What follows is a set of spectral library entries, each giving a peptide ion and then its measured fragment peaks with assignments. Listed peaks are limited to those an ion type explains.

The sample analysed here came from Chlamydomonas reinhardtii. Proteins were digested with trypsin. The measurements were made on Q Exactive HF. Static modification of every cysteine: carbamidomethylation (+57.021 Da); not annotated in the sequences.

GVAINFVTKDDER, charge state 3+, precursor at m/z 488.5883
120.081 14 imm F
129.102 30 a2
175.119 18 y1
299.169 9 AIN internal
304.161 32 y2
382.184 3 y6 2+
419.190 5 y3
505.252 6 y8 2+
534.212 10 y4
562.276 10 y9 2+
618.807 8 y10 2+
654.325 7 y11 2+
763.357 100 y6
862.421 60 y7
1009.488 24 y8
1123.524 53 y9
Estimated probability: 99%

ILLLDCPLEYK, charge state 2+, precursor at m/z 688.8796
130.086 3 y1-NH3
136.075 7 imm Y
147.112 6 y1
183.149 5 PL-CO internal
211.144 14 PL internal
227.175 39 b2
649.352 82 y5
809.382 78 y6
924.412 68 y7
1037.491 96 y8
1150.590 100 y9
Estimated probability: 99%

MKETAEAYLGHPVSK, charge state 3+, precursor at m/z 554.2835
104.053 3 imm M
110.072 14 imm H
129.102 55 y1-H2O
130.087 8 y1-NH3
136.076 33 imm Y
147.113 16 y1
234.144 20 y2
260.141 4 b2
308.170 7 LGH internal
333.217 6 y3
389.184 14 b3
430.265 100 y4
542.280 12 y10-NH3 2+
549.318 13 y5-H2O
624.344 90 y6
737.431 98 y7
761.352 34 b7
900.485 36 y8
971.531 38 y9
Estimated probability: 99%

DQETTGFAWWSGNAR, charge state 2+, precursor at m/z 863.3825
120.081 2 imm F
159.092 3 imm W
175.119 9 y1
227.066 6 b2-NH3
244.093 12 b2
504.254 18 y5
690.335 32 y6
876.415 48 y7
947.448 100 y8
Estimated probability: 99%